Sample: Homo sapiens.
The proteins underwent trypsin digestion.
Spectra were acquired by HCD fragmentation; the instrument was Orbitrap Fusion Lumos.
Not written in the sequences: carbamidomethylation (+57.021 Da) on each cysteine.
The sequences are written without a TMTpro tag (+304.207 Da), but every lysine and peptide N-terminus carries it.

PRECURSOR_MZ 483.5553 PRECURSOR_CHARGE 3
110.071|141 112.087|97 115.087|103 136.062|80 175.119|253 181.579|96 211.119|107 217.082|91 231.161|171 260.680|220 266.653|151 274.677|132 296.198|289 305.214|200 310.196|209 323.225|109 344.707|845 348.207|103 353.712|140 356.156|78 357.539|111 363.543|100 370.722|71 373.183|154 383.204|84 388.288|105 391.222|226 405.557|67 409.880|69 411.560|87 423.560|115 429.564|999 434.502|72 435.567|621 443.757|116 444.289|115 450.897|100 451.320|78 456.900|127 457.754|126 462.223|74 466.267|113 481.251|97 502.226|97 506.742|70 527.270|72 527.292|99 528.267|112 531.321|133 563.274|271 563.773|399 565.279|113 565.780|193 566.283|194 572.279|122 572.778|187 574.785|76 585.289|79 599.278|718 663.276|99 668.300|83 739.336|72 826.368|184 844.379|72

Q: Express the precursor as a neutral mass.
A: By the relation M = (m/z − 1.00728) × 3, M is 1447.644 Da.

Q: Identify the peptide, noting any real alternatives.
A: {"RSAS(+79.97)PERM(+15.99)D": 0.99}

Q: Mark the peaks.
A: imm(R-NH3) (112.087), y2-CH4SO+ (217.082), b1++ (231.161), b2++ (274.677), tag ion (305.214), b3++ (310.196), b4-H3PO4++ (344.707), y3-CH4SO+ (373.183), prec-H3PO4+++ (450.897), b6-H3PO4++ (457.754), prec-CH4SO+++ (462.223), y4-CH4SO+ (502.226), b6++ (506.742), b2-NH3+ (531.321), y5-CH4SO+ (599.278), y5+ (663.276)

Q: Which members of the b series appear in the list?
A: b1, b2, b3 and b6.

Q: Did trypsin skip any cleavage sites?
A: It contains 2, located after R1 and R7.